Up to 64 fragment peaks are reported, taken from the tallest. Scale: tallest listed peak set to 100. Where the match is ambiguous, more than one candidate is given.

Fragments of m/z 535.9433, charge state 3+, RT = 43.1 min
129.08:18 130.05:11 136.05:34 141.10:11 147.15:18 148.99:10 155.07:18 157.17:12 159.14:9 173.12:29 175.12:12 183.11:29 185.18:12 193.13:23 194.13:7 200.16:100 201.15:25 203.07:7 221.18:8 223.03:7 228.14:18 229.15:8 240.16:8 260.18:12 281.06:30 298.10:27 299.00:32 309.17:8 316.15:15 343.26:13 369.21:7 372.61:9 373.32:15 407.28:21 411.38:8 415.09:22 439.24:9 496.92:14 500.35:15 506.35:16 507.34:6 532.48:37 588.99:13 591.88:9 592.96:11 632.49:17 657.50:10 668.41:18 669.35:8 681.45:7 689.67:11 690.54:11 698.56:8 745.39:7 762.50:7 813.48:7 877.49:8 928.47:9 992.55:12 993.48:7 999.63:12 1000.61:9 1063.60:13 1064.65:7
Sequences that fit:
1. NLDSLADDQKVM(ox)LK: very high, 99%
Modified residues: oxidation on M12; Theoretical neutral mass: 1604.8080 Da; Mass error: +0.1 ppm; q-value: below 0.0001; From protein: Fructose-bisphosphate aldolase class 1 (MSMEG_3507, A0QY23)
Explained peaks: 147.15 is y1, 200.16 is a2, 228.14 is b2, 260.18 is y2, 343.26 is b3, 407.28 is y3, 439.24 is y7++, 496.92 is y8++, 506.35 is y4, 507.34 is y4 M+1, 532.48 is y9++, 588.99 is y10++, 632.49 is y11++, 745.39 is y6-NH3, 762.50 is y6, 877.49 is y7, 992.55 is y8, 993.48 is y8 M+1, 1063.60 is y9, 1064.65 is y9 M+1

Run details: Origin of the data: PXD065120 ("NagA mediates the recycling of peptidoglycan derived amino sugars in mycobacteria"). This sample is of Mycolicibacterium smegmatis origin. Experimental condition: material: whole cells; medium: Middlebrook 7H9; time: mid-exponential phase (OD600 0.8); genotype: wild type. For digestion, trypsin was used. Spectra from Orbitrap Fusion. Expect fragment mass errors of up to 0.5 m/z.